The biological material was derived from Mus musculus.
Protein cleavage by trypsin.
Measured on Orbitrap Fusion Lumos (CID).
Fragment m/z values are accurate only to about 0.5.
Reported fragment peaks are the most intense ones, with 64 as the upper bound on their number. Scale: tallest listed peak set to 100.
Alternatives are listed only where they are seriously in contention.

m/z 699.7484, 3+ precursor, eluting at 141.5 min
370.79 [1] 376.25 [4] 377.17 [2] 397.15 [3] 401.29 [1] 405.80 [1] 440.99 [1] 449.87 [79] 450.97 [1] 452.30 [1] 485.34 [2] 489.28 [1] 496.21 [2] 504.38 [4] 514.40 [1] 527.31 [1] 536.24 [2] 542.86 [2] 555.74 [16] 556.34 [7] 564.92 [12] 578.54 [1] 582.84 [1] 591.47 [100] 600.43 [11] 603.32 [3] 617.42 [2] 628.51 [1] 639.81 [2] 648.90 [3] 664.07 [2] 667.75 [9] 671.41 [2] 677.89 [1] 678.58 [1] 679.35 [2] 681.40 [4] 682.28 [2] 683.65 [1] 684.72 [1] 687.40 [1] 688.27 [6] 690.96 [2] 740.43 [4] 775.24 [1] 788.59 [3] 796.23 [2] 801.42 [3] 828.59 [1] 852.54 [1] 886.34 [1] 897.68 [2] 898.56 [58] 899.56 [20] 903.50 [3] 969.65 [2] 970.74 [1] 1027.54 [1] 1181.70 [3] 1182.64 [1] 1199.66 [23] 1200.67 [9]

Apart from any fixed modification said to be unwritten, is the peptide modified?
Yes. Reportable: a TMT 6/10/11-plex tag on the N-terminus and a TMT 6/10/11-plex tag on K16.

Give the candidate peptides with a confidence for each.
#1 [TMT6plex]-PVTTSLAQTAPPSLQK[TMT6plex], 0.99

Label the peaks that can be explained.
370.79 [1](?) 376.25 [4](y1) 377.17 [2](?) 397.15 [3](?) 401.29 [1](?) 405.80 [1](?) 440.99 [1](?) 449.87 [79](y6++) 450.97 [1](?) 452.30 [1](?) 485.34 [2](?) 489.28 [1](?) 496.21 [2](?) 504.38 [4](y2) 514.40 [1](?) 527.31 [1](?) 536.24 [2](?) 542.86 [2](?) 555.74 [16](b9-H2O++) 556.34 [7](?) 564.92 [12](b9++) 578.54 [1](?) 582.84 [1](?) 591.47 [100](b10-H2O++) 600.43 [11](?) 603.32 [3](?) 617.42 [2](y3) 628.51 [1](?) 639.81 [2](?) 648.90 [3](b11++) 664.07 [2](?) 667.75 [9](?) 671.41 [2](?) 677.89 [1](?) 678.58 [1](?) 679.35 [2](?) 681.40 [4](?) 682.28 [2](?) 683.65 [1](?) 684.72 [1](?) 687.40 [1](?) 688.27 [6](?) 690.96 [2](?) 740.43 [4](?) 775.24 [1](?) 788.59 [3](b14-H2O++) 796.23 [2](?) 801.42 [3](y5) 828.59 [1](?) 852.54 [1](?) 886.34 [1](?) 897.68 [2](?) 898.56 [58](y6) 899.56 [20](?) 903.50 [3](?) 969.65 [2](y7) 970.74 [1](y7 isotope) 1027.54 [1](?) 1181.70 [3](?) 1182.64 [1](?) 1199.66 [23](b10) 1200.67 [9](b10 isotope)